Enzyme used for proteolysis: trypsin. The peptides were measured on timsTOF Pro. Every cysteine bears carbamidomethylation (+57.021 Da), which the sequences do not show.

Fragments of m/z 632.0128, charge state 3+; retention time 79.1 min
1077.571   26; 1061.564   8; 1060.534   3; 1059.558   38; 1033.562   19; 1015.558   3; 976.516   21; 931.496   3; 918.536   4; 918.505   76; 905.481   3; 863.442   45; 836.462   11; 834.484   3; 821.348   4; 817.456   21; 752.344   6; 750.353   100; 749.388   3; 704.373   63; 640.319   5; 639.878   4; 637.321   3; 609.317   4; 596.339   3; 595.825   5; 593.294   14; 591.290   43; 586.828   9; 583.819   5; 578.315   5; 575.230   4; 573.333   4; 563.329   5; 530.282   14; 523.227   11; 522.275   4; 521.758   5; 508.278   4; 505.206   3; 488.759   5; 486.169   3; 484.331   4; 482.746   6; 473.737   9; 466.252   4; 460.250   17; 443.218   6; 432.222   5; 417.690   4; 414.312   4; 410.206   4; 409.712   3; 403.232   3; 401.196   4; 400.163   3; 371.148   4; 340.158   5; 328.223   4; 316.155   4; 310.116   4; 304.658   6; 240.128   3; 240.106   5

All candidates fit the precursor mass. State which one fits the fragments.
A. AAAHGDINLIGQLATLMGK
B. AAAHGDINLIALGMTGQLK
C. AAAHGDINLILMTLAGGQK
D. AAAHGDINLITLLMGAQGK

Best fit: D

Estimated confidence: 0.99
Peaks accounted for: 310.116 (int(HGD)), 328.223 (int(LIT)), 403.232 (y(4)), 432.222 (b(9)^2), 443.218 (y(5)-NH3), 460.250 (y(5)), 488.759 (b(10)^2), 505.206 (b(6)-H2O), 523.227 (b(6)), 530.282 (b(11)-H2O^2), 586.828 (b(12)-H2O^2), 591.290 (y(6)), 595.825 (b(12)^2), 704.373 (y(7)), 750.353 (b(8)), 817.456 (y(8)), 863.442 (b(9)), 918.505 (y(9)), 976.516 (b(10)), 1059.558 (b(11)-H2O), 1060.534 (b(11)-NH3), 1077.571 (b(11))